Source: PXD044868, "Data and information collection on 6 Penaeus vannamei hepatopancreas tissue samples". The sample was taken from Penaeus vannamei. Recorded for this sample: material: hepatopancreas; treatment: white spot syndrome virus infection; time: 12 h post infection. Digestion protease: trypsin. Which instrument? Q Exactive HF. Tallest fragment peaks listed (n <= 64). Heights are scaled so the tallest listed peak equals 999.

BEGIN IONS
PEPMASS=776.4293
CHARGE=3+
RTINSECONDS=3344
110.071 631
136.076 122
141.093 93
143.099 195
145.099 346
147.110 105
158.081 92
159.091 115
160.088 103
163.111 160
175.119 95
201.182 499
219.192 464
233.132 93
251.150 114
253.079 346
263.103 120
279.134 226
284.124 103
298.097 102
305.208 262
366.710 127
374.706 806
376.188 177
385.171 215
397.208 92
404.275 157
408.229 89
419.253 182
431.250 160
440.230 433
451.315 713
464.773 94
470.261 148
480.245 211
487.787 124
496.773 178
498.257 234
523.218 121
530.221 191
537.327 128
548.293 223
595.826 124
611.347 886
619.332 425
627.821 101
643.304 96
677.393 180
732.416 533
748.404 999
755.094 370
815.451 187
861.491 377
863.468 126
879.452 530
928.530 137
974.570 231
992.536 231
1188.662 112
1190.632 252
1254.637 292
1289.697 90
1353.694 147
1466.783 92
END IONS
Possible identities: {"(itraq8)-NEALM(ox)LFDVLIHC(cam)K(itraq8)": "almost certain, 99%"}
Modified residues: an iTRAQ 8-plex tag on the N-terminus, oxidation on M5, carbamidomethylation on C13 and an iTRAQ 8-plex tag on K14
Formula: C90[13C]14H171N25[15N]2O28S2
Monoisotopic mass: 2326.2639 Da
Matched intensity: 62%
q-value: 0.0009
Residues whose order the peaks leave open: none
Fragment matches: 110.071 is imm H | 251.150 is IH internal | 263.103 is FD internal | 298.097 is HC(cam) internal | 305.208 is whole tag | 374.706 is y3^2+ | 376.188 is LFD internal | 419.253 is b1 | 431.250 is y4^2+ | 451.315 is y1 | 487.787 is y5^2+ | 523.218 is M(ox)LFD internal | 537.327 is y6^2+ | 548.293 is b2 | 611.347 is y2 | 619.332 is b3 | 732.416 is b4 | 748.404 is y3 | 755.094 is p-CH4SO^3+ | 815.451 is b5-CH4SO | 861.491 is y4 | 879.452 is b5 | 928.530 is b6-CH4SO | 974.570 is y5 | 992.536 is b6 | 1188.662 is y7 | 1190.632 is b8-CH4SO | 1254.637 is b8 | 1289.697 is b9-CH4SO | 1353.694 is b9 | 1466.783 is b10